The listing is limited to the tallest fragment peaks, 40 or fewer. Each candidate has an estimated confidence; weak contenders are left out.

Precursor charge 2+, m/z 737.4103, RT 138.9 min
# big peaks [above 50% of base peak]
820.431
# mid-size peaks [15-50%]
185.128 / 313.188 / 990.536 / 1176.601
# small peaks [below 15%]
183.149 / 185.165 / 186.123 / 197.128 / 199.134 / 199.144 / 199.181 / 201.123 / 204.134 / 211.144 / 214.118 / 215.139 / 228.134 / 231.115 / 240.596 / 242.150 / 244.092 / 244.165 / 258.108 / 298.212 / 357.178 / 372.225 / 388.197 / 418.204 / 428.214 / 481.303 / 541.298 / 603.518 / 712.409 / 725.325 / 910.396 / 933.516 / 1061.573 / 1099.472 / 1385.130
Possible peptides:
#1 ALIDAGIPAFTATGR | 90%
Calculated monoisotopic mass: 1472.7987 Da; Mass error: +5.0 ppm; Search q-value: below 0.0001; From protein: Nitrogen regulatory protein, P-II family (CT1535, Q8KC90); Residues: 19-33; Species: Chlorobaculum tepidum; Observed mass: 1472.806 Da
Peak assignments:
mz,ion
183.149,int. IP-CO
185.128,b_2
211.144,int. IP
242.150,int. AGI
244.092,int. DAG
298.212,b_3
357.178,int. IDAG
541.298,b_6
820.431,y_8
933.516,y_9
990.536,y_10
1061.573,y_11
1176.601,y_12

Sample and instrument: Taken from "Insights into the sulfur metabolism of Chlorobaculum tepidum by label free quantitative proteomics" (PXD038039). Organism: Chlorobaculum tepidum TLS. The sample: material: whole cell lysate; time: 40 hours post incubation. Protease for the digest: trypsin. The method of fragmentation was HCD.